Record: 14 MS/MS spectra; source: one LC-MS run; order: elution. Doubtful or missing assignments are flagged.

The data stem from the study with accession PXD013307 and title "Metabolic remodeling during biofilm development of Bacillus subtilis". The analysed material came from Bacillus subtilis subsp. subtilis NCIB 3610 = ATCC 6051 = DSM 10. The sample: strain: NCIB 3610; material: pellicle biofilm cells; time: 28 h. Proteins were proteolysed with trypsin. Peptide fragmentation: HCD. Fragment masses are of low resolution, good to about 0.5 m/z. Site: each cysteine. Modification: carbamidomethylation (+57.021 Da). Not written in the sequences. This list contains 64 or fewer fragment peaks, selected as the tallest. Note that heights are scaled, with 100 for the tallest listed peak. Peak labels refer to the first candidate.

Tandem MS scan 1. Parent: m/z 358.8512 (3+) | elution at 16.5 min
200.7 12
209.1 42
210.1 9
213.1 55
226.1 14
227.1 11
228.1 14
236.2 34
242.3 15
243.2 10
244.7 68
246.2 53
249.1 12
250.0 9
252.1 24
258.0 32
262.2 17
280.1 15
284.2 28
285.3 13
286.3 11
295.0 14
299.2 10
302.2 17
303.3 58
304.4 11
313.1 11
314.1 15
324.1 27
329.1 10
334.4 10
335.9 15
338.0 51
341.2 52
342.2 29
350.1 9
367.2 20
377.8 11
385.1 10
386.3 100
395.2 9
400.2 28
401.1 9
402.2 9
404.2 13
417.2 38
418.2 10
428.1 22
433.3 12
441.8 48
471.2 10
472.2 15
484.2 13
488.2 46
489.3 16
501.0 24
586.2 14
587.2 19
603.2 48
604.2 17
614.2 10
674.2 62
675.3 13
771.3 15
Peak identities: y(7)^2+ at 386.3, y(4)^2+ at 244.7, y(6) at 674.2, y(2) at 303.3, y(6)^2+ at 338.0, b(9)-H2O^2+ at 441.8, y(5) at 603.2, y(4) at 488.2, y(3)^2+ at 209.1, y(3) at 417.2, y(7)^3+ at 258.0, y(3)-NH3 at 400.2, b(6) at 587.2, y(5) iso1 at 604.2, y(5)^2+ at 302.2, y(4) iso1 at 489.3, y(7) at 771.3, b(5) at 472.2, y(6) iso1 at 675.3, y(3) iso1 at 418.2, y(4)-NH3 at 471.2
First choice: GYT[Dehydrated]PADANKR [probable]
Calculated monoisotopic mass: 1073.5254 Da
Species: Bacillus subtilis

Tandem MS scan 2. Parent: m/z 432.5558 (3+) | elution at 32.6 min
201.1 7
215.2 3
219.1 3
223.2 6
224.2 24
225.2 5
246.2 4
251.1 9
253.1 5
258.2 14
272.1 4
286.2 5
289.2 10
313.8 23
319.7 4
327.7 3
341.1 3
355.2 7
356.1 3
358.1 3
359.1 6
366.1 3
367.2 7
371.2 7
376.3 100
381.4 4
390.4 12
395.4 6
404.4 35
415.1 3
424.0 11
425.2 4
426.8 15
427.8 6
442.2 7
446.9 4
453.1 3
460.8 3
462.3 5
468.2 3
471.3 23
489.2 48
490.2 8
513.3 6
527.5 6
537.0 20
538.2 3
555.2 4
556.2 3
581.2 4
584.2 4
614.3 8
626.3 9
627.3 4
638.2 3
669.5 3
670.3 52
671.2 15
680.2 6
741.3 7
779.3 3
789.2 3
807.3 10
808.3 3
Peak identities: y(4) at 376.3, b(6) at 670.3, y(5) at 489.2, b(7)^2+ at 404.4, y(5)-H2O at 471.3, y(6)^2+ at 313.8, precursor-H2O^3+ at 426.8, b(6) iso1 at 671.2, y(3) at 289.2, b(7) at 807.3, y(6) at 626.3, y(5) iso1 at 490.2, b(4) at 442.2, y(7)^2+ at 371.2, b(3)-H2O at 355.2, y(7) at 741.3, y(4)-NH3 at 359.1, b(5) at 555.2, y(3)-NH3 at 272.1, y(6) iso1 at 627.3, b(7) iso1 at 808.3, b(5)-NH3 at 538.2, y(4)-H2O at 358.1
First choice: QLMS[Dehydrated]LDHISGGR [probable]
Calculated monoisotopic mass: 1294.6452 Da
Species: Bacillus subtilis

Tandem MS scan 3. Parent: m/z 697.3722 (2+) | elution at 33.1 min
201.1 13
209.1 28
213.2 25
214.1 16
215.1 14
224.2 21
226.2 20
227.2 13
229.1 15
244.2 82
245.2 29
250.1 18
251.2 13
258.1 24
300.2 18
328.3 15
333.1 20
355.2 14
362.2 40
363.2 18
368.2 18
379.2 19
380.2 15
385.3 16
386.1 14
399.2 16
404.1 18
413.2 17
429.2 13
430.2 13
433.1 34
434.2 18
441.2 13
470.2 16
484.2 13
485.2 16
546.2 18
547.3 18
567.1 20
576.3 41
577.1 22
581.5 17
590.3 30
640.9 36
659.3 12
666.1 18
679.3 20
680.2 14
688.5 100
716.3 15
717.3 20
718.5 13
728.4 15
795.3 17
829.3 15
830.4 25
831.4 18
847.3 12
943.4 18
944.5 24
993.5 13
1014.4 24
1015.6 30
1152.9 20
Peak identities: precursor-H2O^2+ at 688.5, y(10)^2+ at 640.9, y(9)^2+ at 590.3, y(2)-H2O at 258.1, y(5) at 567.1, y(3) at 333.1, y(4) at 404.1, b(4)-H2O or y(9)-H2O^2+ at 581.5, y(7) at 795.3, b(5) at 728.4, y(8) at 993.5
First choice: ITWK[Butyryl]EVYAGEK [probable]
Calculated monoisotopic mass: 1392.7289 Da
Species: Bacillus subtilis

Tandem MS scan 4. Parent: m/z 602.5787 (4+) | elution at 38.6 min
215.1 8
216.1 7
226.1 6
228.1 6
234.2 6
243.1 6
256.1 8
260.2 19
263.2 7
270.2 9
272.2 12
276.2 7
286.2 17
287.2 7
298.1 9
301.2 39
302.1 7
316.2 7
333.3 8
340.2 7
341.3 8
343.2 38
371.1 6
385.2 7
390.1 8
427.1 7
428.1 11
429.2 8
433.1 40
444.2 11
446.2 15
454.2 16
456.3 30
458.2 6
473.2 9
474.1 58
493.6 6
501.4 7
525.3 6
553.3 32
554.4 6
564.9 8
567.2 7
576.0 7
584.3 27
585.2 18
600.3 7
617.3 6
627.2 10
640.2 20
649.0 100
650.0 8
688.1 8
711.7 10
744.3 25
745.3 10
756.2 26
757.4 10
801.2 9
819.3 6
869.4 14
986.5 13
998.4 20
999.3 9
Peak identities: y(12)^2+ at 649.0, y(12)^3+ at 433.1, y(3) at 301.2, b(7) at 756.2, y(7) at 744.3, b(9) at 998.4, b(8) at 869.4, b(7) iso1 at 757.4, b(6) at 627.2, y(7) iso1 at 745.3, b(9) iso1 at 999.3, y(4)^2+ at 215.1, y(10)^2+ at 564.9, y(11)^2+ at 600.3, b(3) at 340.2
First choice: NPQTGEEIEIPASK[Butyryl]VPAFKPGK [probable]
Calculated monoisotopic mass: 2406.2795 Da
Species: Bacillus subtilis

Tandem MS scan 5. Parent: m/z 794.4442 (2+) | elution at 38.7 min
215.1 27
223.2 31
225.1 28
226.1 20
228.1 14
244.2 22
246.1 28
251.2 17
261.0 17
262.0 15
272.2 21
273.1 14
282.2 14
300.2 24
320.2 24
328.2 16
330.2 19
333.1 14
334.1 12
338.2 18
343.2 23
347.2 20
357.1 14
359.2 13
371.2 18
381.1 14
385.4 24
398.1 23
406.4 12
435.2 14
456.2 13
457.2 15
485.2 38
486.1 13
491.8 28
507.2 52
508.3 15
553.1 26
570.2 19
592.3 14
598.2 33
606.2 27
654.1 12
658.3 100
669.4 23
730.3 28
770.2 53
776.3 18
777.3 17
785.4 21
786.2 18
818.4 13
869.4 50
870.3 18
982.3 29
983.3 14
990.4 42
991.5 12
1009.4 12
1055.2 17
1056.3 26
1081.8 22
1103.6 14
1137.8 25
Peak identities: b(7) at 770.2, y(4) at 507.2, b(8) at 869.4, y(9) at 990.4, b(4) at 485.2, b(5) at 598.2, y(2) at 246.1, y(5) at 606.2, b(2) at 300.2, a(3) at 343.2, a(2) at 272.2, precursor-H2O^2+ at 785.4, y(3) at 347.2, a(5) at 570.2, b(8) iso1 at 870.3, b(3) at 371.2, y(4) iso1 at 508.3, a(4) at 457.2, y(2)-H2O at 228.1, y(10) at 1103.6, y(7) at 818.4, b(4) iso1 at 486.1, y(9) iso1 at 991.5
First choice: K[Butyryl]TANIGDVIVCTVK [favoured]

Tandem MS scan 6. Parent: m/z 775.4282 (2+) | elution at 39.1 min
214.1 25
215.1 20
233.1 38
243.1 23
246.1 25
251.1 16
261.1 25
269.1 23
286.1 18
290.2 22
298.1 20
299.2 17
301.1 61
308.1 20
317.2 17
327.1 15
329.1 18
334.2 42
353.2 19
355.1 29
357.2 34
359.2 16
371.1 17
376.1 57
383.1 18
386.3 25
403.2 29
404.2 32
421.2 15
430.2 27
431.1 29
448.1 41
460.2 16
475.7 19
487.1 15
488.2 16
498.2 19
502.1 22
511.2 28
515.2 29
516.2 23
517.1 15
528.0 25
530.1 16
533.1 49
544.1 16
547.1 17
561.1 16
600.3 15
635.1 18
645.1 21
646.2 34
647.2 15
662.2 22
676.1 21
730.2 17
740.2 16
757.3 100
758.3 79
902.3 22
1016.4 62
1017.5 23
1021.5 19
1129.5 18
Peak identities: b(3) at 357.2, y(5)-H2O or b(9)^2+ at 511.2, y(4) at 430.2, y(2) at 246.1, b(2)-NH3 at 269.1, b(4)-H2O at 502.1, b(9) at 1021.5, b(2) at 286.1, a(3) at 329.1, b(5) at 635.1, y(3) at 359.2, y(6) at 600.3
First choice: SK[Butyryl]AYDVSEAVALVK [favoured]

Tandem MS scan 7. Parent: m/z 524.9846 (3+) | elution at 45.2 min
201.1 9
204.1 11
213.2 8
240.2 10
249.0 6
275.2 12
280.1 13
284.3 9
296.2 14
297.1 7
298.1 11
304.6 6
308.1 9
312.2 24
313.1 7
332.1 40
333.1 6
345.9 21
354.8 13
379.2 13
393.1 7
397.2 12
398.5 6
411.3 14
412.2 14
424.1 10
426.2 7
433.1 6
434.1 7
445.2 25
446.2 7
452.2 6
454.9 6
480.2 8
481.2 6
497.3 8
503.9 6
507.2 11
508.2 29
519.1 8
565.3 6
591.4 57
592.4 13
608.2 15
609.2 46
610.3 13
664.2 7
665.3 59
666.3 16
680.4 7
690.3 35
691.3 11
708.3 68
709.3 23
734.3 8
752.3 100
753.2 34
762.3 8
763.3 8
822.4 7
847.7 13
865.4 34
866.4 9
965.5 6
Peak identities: y(8) at 752.3, b(6) at 708.3, y(7) at 665.3, b(5) at 609.2, y(4) at 332.1, b(6)-H2O at 690.3, y(8) iso1 at 753.2, y(9) at 865.4, b(4) at 508.2, y(5) at 445.2, b(2) at 312.2, b(6) iso1 at 709.3, y(7) iso1 at 666.3, y(6) at 608.2, b(7)^2+ at 411.3, b(6)^2+ at 354.8, b(5) iso1 at 610.3, y(3) at 275.2, y(2) at 204.1, y(9)-H2O^2+ at 424.1, y(9) iso1 at 866.4, precursor-H2O^3+ at 519.1, y(8)-H2O at 734.3, a(6) at 680.4, y(5) iso1 at 446.2, y(6)^2+ at 304.6, b(8)^2+ at 454.9, y(9)^2+ at 433.1, b(9) at 965.5
First choice: K[Butyryl]IPVTVLSGYLGAGK [probable]
Calculated monoisotopic mass: 1571.9287 Da
Species: Bacillus subtilis

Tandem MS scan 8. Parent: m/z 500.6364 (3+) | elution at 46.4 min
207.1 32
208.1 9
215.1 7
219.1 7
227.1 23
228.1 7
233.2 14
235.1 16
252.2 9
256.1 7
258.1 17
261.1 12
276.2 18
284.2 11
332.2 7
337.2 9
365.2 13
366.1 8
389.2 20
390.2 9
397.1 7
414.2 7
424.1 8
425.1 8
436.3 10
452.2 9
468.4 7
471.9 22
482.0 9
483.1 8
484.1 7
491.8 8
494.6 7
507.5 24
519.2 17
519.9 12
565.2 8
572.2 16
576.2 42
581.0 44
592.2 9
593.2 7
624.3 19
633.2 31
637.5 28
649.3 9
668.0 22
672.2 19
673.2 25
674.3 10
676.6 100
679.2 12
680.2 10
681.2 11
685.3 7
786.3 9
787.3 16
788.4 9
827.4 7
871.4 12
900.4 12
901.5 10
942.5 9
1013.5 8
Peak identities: no ion series assigned
First choice: unidentified

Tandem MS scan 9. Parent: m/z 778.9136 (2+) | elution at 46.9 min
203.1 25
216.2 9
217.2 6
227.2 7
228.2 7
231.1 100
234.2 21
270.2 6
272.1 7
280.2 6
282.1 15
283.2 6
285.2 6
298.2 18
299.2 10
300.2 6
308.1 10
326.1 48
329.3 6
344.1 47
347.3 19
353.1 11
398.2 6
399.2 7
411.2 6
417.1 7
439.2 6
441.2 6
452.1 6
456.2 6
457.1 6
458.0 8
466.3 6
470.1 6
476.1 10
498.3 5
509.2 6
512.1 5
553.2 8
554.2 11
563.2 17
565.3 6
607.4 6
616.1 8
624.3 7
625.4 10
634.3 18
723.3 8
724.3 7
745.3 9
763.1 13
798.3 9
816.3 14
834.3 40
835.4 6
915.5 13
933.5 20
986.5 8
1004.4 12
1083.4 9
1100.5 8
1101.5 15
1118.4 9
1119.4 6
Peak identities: no ion series assigned
First choice: unknown

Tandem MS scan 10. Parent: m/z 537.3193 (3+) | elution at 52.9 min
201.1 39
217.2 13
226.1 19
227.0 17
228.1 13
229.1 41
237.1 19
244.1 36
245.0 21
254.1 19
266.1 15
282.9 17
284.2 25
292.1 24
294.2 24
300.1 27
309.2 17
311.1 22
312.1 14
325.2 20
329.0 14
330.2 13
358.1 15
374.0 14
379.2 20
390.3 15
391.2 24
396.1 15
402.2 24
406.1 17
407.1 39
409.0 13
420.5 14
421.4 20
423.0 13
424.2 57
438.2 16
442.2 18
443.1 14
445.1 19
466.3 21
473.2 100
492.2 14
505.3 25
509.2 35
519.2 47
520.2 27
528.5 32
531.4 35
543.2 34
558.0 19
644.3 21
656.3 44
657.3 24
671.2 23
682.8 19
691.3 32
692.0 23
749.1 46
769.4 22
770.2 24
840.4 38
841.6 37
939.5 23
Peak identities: y(3)-H2O at 424.2, y(13)^2+ at 749.1, y(5) at 656.3, b(2) at 229.1, a(2) at 201.1, y(7) at 840.4, y(2) at 244.1, precursor-H2O^3+ at 531.4, y(4) at 543.2, y(12)^2+ at 691.3, y(5) iso1 at 657.3, b(7) at 770.2, y(8) at 939.5, b(6) at 671.2, y(6) at 769.4, b(5) at 558.0, y(3) at 442.2, b(3) at 358.1
First choice: LDEEALVAILTK[Butyryl]PK [favoured]

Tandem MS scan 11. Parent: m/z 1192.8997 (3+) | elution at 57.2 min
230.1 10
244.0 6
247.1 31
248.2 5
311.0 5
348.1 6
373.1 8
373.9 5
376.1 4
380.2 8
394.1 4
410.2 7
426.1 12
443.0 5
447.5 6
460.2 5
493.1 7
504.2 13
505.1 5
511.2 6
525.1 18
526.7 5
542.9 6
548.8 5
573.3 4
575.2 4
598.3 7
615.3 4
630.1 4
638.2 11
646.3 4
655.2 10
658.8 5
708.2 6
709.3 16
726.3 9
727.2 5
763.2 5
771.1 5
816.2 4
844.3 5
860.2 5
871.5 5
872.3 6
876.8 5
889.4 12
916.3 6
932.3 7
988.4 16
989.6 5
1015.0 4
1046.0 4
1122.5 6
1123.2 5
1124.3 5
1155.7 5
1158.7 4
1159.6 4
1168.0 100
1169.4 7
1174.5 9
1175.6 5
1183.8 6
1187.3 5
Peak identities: y(21)^2+ at 1168.0, b(2) at 247.1, y(18)^2+ at 988.4, y(4) at 504.2, b(2)-NH3 at 230.1, b(3) at 410.2, b(4) at 511.2, y(10) at 1122.5, y(4) iso1 at 505.1
First choice: VM[Oxidation]YTMENEEVPFNITRDPDGVFVLSGDSLER via the M+1 peak [favoured] / VM[Oxidation]YTMENEEVPFN[Deamidated]ITRDPDGVFVLSGDSLER [outside chance]
The extra dalton could be deamidation or an isotope peak.
Species: Bacillus subtilis

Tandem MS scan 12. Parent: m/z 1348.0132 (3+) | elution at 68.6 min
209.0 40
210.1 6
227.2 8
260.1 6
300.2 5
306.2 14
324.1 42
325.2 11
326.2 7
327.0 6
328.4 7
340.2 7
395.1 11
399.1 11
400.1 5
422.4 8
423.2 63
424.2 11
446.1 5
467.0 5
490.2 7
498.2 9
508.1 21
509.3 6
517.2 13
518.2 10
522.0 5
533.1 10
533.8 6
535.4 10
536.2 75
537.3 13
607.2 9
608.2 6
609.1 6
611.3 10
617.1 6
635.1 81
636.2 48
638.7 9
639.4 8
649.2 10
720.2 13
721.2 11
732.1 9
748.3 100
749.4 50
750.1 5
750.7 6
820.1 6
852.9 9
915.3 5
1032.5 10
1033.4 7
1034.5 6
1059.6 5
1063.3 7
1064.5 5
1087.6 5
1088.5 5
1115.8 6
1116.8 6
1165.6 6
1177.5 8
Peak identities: b(7) at 748.3, b(6) at 635.1, b(5) at 536.2, b(8)^2+ or b(4) at 423.2, b(7) iso1 at 749.4, b(3) at 324.1, b(2) at 209.0, b(5) iso1 at 537.3, y(9)^2+ at 517.2, a(4) at 395.1, y(9) at 1032.5, y(4) at 533.1, y(11)^2+ at 638.7, y(15)^2+ at 852.9, y(13)^2+ at 732.1, y(9) iso1 at 1033.4, y(2) at 260.1, b(10) at 1087.6, y(3) at 446.1
First choice: HADVLVLPELWTTGYDLANLDELADEDGRSAKSWLK via the M+1 peak [probable]
Calculated monoisotopic mass: 4040.0167 Da

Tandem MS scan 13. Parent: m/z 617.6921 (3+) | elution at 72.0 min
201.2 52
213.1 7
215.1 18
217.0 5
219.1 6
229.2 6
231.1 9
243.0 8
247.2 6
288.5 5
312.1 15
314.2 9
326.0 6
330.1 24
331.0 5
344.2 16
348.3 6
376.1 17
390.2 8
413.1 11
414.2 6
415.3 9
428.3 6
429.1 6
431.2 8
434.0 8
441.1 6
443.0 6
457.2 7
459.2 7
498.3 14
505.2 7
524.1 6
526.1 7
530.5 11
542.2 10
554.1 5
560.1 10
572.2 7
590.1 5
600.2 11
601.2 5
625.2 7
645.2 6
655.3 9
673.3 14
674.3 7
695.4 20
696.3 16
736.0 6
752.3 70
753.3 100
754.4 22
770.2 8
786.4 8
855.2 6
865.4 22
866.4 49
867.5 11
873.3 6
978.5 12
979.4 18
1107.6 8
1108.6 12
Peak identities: y(7) at 752.3, b(2) at 201.2, y(16)-H2O^2+ at 866.4, y(8) at 865.4, y(6) at 695.4, y(4) at 498.3, y(9) at 978.5, b(4) at 415.3, b(3) at 314.2, y(10) at 1107.6, y(6)^2+ at 348.3, b(8) at 873.3
First choice: TVITDITELIGNT[Dehydrated]PLLR [probable]
Calculated monoisotopic mass: 1850.0513 Da
Species: Bacillus subtilis

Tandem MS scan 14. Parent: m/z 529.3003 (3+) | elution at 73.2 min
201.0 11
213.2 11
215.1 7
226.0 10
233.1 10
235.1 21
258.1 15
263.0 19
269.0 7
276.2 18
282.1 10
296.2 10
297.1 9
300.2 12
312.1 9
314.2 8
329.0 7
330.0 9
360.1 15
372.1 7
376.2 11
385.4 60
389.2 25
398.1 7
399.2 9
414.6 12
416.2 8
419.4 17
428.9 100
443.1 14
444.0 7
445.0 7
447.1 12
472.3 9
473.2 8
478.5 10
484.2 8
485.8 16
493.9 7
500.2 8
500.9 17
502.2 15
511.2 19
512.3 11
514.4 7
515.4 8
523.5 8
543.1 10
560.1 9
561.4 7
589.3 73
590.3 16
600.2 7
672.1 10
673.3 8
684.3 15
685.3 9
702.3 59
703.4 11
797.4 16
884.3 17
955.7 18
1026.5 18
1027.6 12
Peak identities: b(4)-H2O at 428.9, y(5) at 589.3, y(6) at 702.3, y(3) at 389.2, y(10) at 1026.5, y(2) at 276.2, y(9) at 955.7, b(9) at 884.3, y(5) iso1 at 590.3, y(6)-H2O at 684.3, y(4) at 502.2, y(2)-H2O at 258.1, b(9)^2+ at 443.1, b(3) at 300.2, y(10) iso1 at 1027.6, b(4) at 447.1, y(6) iso1 at 703.4, y(9)^2+ at 478.5, b(3)-H2O at 282.1, b(5) at 560.1, y(6)-H2O iso1 at 685.3, y(4)-H2O at 484.2, precursor-H2O^3+ at 523.5, y(11)-H2O^2+ at 561.4, y(3)-NH3 at 372.1
First choice: SPDFIAGT[Dehydrated]LLSLLEK [favoured]